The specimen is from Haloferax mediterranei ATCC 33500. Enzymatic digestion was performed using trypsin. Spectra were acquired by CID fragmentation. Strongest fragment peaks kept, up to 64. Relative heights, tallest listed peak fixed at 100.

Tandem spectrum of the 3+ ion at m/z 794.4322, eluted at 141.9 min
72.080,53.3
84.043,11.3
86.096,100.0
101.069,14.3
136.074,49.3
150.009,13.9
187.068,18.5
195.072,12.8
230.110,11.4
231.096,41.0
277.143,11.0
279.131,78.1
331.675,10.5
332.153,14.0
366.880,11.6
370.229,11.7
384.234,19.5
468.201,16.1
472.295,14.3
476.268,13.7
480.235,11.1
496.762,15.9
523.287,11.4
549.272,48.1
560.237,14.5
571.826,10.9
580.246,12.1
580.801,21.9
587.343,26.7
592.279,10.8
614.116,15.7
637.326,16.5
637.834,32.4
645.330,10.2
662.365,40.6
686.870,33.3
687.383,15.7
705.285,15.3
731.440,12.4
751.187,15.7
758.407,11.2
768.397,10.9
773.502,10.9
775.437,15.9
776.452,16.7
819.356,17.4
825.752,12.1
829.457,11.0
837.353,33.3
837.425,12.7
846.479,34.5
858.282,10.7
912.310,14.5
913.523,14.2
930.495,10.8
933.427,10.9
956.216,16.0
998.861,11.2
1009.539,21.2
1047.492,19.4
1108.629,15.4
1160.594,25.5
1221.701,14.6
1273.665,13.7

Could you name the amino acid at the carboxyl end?
Tyrosine, i.e. Y.

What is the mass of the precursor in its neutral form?
Using (m/z − 1.00728) × 3, the mass is 2380.275 Da.

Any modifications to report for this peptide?
No reportable modification.

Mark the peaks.
y2+ 279.13, y4+ 549.27, y5+ 662.37, y6+ 775.44, y7+ 846.48, y8+ 1009.54, y9+ 1108.63, y10+ 1221.70, b2+ 231.10, b7+ 837.35, b9+ 1047.49, b10+ 1160.59, b11+ 1273.67, y5-NH3+ 645.33, y6-NH3+ 758.41, y7-NH3+ 829.46, y8-NH3++ 496.76, b7-H2O+ 819.36, INR internal 384.23, imm V 72.08, imm E-H2O 84.04, imm L/I 86.10, imm Q 101.07, imm Y 136.07

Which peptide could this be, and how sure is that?
TETQYDVPILIVYALINRPY [99%]

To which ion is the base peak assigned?
m/z 86.096 corresponds to imm L/I, i.e. the immonium ion of leucine or isoleucine.

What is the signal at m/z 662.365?
mz=662.365; ion=y5+; description=the last 5 residues (INRPY), charge 1+

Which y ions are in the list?
y2, y4, y5, y6, y7, y8, y9 and y10.

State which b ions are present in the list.
b2, b7, b9, b10 and b11.